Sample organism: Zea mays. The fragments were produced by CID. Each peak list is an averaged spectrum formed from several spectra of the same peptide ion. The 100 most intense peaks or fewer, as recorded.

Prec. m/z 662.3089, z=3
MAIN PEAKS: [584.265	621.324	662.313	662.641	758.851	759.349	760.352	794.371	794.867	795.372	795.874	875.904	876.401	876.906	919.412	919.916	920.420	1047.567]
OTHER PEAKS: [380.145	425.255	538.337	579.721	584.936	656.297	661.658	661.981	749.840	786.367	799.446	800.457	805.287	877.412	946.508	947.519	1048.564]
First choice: FSYAC[Carbamidomethyl]DGHTFNFLLHR
ID confidence: 99%
Elemental formula: C91H125N25O24S | Calculated monoisotopic mass: 1983.9050 Da | Order not shown by the fragments: C5-D6, G7-H8, N11-F12, L14-R16
Ion assignments: 425.255 [y3], 538.337 [y4], 584.265 [y14(3+)], 621.324 [y10(2+)], 656.297 [parent-H2O(3+)], 749.840 [y12-H2O(2+)], 758.851 [y12(2+)], 759.349 [y12(2+) M+1], 794.371 [y13(2+)], 794.867 [y13(2+) M+1], 795.372 [y13(2+) M+2], 795.874 [y13(2+) M+3], 799.446 [y6], 800.457 [y6 M+1], 875.904 [y14(2+)], 876.401 [y14(2+) M+1], 876.906 [y14(2+) M+2], 877.412 [y14(2+) M+3], 919.412 [y15(2+)], 919.916 [y15(2+) M+1], 920.420 [y15(2+) M+2], 946.508 [y7], 947.519 [y7 M+1], 1047.567 [y8], 1048.564 [y8 M+1]